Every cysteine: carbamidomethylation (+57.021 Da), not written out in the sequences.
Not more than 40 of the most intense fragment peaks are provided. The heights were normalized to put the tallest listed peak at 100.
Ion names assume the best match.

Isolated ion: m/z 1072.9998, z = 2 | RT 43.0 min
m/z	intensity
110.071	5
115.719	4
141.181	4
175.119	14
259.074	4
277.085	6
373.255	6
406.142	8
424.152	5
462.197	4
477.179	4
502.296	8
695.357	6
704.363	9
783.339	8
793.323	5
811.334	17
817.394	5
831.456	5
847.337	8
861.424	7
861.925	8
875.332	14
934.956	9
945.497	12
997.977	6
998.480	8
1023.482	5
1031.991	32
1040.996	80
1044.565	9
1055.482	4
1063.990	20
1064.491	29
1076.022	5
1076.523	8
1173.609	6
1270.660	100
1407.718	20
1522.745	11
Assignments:
110.071,immonium H
175.119,y_1
259.074,b_2-H2O
277.085,b_2
373.255,y_3
406.142,b_3-H2O
424.152,b_3
462.197,internal FAQD
477.179,b_4-H2O
502.296,y_4
695.357,y_12-H2O^2+
704.363,y_12^2+
811.334,b_7-CH4SO
817.394,y_14-NH3^2+
831.456,y_7
847.337,a_7
861.424,y_15^2+
861.925,y_15^2+ isotope
875.332,b_7
934.956,y_16^2+
945.497,y_8
1040.996,precursor-CH4SO^2+
1044.565,y_9
1063.990,precursor-H2O^2+
1064.491,precursor-NH3^2+
1173.609,y_10
1270.660,y_11
1407.718,y_12
1522.745,y_13
Proposed peptides:
1. EM[Oxidation]FAQDHPEVNSLEEVVR [confident, 99%]
Calculated mass: 2143.9844 Da
Backbone bonds with an ion: 12 of 17
Source protein: NADP-dependent malic enzyme, mitochondrial (ME3, Q16798)
Species: Homo sapiens
Observed mass: 2143.985 Da
Order taken from the database: E1-M2, A4-Q5, S12-E14

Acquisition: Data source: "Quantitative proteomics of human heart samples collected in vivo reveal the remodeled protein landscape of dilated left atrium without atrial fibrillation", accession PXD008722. The biological source of the sample is Homo sapiens. Sample details: material: right atrium biopsy; clinical group: mitral valve regurgitation; fraction: 12. Protein digestion was performed with trypsin. Precursors were fragmented using HCD; instrument: Q Exactive.